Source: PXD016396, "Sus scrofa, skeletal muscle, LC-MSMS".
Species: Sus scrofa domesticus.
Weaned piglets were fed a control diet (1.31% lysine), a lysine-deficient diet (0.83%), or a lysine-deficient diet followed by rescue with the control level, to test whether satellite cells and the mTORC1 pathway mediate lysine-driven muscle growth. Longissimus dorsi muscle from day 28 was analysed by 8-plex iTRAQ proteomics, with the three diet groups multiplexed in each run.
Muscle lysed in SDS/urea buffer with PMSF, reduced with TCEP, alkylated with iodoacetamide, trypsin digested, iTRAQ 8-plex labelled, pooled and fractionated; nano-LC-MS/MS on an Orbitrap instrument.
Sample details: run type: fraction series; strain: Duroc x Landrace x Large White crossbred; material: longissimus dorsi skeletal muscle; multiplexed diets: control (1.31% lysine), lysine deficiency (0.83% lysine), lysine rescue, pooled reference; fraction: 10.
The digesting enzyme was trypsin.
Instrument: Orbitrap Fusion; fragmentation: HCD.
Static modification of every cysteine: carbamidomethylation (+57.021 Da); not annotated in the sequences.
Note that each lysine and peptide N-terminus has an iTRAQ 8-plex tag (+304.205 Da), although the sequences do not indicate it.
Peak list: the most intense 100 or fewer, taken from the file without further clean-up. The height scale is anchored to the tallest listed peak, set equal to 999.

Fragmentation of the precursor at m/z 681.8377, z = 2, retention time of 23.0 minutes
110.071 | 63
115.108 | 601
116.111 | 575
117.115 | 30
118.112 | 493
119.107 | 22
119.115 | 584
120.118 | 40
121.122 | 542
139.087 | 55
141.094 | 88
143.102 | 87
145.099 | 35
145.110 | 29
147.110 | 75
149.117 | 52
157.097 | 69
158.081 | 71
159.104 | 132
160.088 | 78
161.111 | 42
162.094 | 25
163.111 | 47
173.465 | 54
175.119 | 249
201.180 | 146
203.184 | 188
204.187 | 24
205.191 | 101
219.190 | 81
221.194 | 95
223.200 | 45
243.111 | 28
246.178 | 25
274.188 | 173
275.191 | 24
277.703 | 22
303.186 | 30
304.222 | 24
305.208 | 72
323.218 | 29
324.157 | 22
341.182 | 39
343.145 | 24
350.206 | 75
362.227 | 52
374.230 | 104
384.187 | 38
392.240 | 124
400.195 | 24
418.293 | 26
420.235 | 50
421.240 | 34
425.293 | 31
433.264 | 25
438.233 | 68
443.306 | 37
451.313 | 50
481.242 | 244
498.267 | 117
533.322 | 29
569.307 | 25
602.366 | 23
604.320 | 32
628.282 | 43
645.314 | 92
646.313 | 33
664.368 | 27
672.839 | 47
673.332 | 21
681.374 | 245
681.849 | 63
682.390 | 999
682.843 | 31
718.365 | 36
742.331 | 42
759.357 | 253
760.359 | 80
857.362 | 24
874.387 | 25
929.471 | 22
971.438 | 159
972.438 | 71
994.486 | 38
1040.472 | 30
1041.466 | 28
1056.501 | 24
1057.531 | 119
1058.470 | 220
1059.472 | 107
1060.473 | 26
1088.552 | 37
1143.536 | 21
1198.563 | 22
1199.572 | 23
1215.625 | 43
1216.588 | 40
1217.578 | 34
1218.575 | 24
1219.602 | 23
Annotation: 175.12 y1+, 645.31 y5+, 759.36 y6+, 874.39 y7+, 971.44 y8+, 392.24 b1+, 604.32 b3+, 718.37 b4+, 400.20 y3-NH3+, 628.28 y5-NH3+, 742.33 y6-NH3+, 857.36 y7-NH3+, 672.84 parent-H2O++, 673.33 parent-NH3++, 343.15 internal NPM, 115.11 reporter ion, 116.11 reporter ion, 117.12 reporter ion, 118.11 reporter ion, 119.11 reporter ion, 119.12 reporter ion, 120.12 reporter ion, 121.12 reporter ion, 646.31 y5+ iso1, 760.36 y6+ iso1, 972.44 y8+ iso1
Call: SPDNPMNQR
Confidence: 0.99
PTMs: only the fixed ones
Formula: C48[13C]7H91N18[15N]O19S
Calculated mass: 1361.6665 Da
Backbone bonds with an ion: 5 of 8
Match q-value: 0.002
Taxon: Sus scrofa